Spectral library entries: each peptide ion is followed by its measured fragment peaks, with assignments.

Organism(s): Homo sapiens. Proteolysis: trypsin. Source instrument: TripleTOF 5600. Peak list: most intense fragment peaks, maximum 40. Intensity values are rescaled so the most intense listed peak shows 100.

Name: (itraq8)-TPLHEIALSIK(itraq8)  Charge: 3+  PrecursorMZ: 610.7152
110.073;100 = H immonium
129.105;11
139.088;12
141.097;34
143.102;25
145.104;24
147.111;31
149.117;15
153.109;18
159.102;24
175.121;12
201.183;79
203.186;40
205.193;24
219.197;41
221.193;13
223.202;12
267.108;12 = int(HE)
305.214;15 = cleaved tag
323.218;16
362.234;13
388.253;26
406.253;35 = b1
418.297;12
427.759;12
440.273;14
451.319;88 = y1
533.815;24 = b7(2+)
564.408;16 = y2
566.350;18
588.398;16 = a3
616.394;89 = b3
651.436;42 = y3
753.455;34 = b4
764.509;12 = y4
835.549;16 = y5
852.534;16
882.501;54 = b5
995.572;16 = b6
1193.730;12
Certainty: 0.99

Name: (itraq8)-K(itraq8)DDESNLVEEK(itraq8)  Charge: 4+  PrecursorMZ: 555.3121
141.094;42
143.099;28
145.106;21
147.109;50
153.108;21
159.104;32
175.118;17
191.100;17
201.180;100
203.186;63
205.190;38
219.191;59
221.195;28
223.203;28
305.209;66 = cleaved tag
322.670;21
369.258;17 = b1(2+)
388.258;25
406.262;21
426.772;35 = b2(2+)
451.313;98 = y1
484.290;28 = b3(2+)
548.799;19 = b4(2+)
562.352;18 = y2-18
564.386;32
580.360;42 = y2
632.329;14
663.396;12
691.377;25
705.871;25
706.396;17
709.413;49 = y3
710.430;14
755.443;10
763.461;21
792.475;10
920.549;10
926.493;11
1109.565;31
1297.687;91 = b6
Certainty: 0.99

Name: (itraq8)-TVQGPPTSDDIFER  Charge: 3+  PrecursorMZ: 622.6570
127.087;31
143.105;15
145.105;14
155.080;17
158.086;14
171.112;11
175.120;35 = y1
201.182;19
244.165;14
287.135;9 = y2-17
305.215;15 = cleaved tag
345.701;11
362.235;25
388.248;100
389.259;13
406.259;79 = b1
433.299;9
434.209;13 = y3-17
451.228;13 = y3
451.314;19
459.316;16
477.338;20 = a2
487.316;32 = b2-18
504.348;9
505.325;56 = b2
516.221;12
522.343;9
525.279;10
564.317;41 = y4
633.381;48 = b3
672.390;19 = b4-18
679.343;44 = y5
690.401;65 = b4
794.373;21 = y6
881.403;23 = y7
982.450;10 = y8
1061.466;18
1079.498;84 = y9
1176.558;21 = y10
1176.573;12
Certainty: 0.99

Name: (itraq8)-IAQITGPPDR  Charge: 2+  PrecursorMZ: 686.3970
141.092;12
161.112;5
163.112;5
175.119;10 = y1
201.183;9
203.182;5
219.192;9
255.105;4
271.154;4
272.172;4
305.208;4
326.162;4
390.288;4
403.287;2
418.299;20 = b1
451.316;6
467.225;5 = y4-17
484.253;2 = y4
489.326;7 = b2
541.270;5 = y5
617.410;4
632.658;4
642.315;4 = y6
722.461;4
730.489;4 = b4
755.419;5 = y7
825.445;4
883.510;5
954.488;17 = y9
955.512;9
1007.534;2
1023.463;2
1049.571;2
1067.499;4
1067.578;14
1067.650;6
1153.573;7
1225.655;2
1227.724;4
1371.786;100 = parent
Certainty: 0.99